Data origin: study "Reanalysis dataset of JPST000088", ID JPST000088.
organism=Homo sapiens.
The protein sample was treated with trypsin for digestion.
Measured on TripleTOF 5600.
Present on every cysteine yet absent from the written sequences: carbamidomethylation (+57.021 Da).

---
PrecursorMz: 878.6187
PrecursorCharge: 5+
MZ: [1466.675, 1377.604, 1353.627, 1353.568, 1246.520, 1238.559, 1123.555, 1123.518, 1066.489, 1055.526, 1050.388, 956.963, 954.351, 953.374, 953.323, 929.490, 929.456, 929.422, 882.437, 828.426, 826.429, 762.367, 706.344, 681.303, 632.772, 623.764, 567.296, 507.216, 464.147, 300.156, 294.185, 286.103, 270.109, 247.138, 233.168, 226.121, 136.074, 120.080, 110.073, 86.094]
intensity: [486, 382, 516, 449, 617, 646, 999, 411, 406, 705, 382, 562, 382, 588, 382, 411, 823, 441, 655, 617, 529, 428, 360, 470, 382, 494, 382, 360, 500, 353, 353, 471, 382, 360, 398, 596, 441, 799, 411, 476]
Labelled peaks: 86.094 = imm L/I, 110.073 = imm H, 120.080 = imm F, 136.074 = imm Y, 226.121 = int(PQ), 286.103 = b3-H2O, 300.156 = int(GEL), 464.147 = b4, 567.296 = y4, 623.764 = b11-H2O^2, 632.772 = b11^2, 929.456 = y7, 953.323 = b8, 956.963 = y16^2, 1050.388 = b9, 1066.489 = y8, 1123.518 = y9, 1238.559 = y10, 1246.520 = b11-H2O, 1353.568 = y11, 1377.604 = b12, 1466.675 = y12
Match: SSECMKDDPITLFVALSPQGTAQGELFLDDGHTFNYQTR (prob. 90%)
Formula: C191H290N50O65S2
Calculated mass: 4388.0366 Da
Precursor mass error: +4.7 ppm
Explained intensity: 55%
Bonds covered: 13 of 38
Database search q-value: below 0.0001
Measured neutral mass: 4388.057 Da
Order not fixed by the main ion series: S1-C4, M5-D8, I10-T11, F13-Q23, G24-F27, T33-N35, Y36-R39